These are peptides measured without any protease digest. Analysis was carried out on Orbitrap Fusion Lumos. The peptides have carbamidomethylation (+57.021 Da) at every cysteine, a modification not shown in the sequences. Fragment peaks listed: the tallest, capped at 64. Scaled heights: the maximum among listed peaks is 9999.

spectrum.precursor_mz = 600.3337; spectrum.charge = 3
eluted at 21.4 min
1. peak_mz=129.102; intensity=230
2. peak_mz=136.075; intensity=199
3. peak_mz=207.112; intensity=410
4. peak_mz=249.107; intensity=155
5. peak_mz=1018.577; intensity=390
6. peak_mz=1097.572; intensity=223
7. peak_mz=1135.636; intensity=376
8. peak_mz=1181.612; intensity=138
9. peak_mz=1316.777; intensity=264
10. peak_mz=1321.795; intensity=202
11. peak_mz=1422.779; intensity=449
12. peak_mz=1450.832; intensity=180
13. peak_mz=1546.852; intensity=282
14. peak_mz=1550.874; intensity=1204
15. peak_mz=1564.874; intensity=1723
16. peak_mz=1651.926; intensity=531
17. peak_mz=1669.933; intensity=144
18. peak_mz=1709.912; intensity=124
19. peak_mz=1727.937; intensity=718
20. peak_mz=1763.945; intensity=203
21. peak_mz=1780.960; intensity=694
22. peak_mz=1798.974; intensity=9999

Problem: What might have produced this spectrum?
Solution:
1. AYNEKRKKFEKKTE (prob. 99%)

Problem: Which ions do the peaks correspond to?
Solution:
249.107  y2
1321.795  y10
1450.832  y11
1564.874  y12
1727.937  y13
1018.577  b8
1422.779  b11
1550.874  b12
1651.926  b13
1546.852  y12-H2O
1709.912  y13-H2O
207.112  a2
1798.974  parent
136.075  imm Y

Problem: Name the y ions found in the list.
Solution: y2, y10, y11, y12 and y13.

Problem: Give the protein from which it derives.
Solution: Methylsterol monooxygenase 1 (MSMO1, Q15800, Homo sapiens), residues 280 to 293.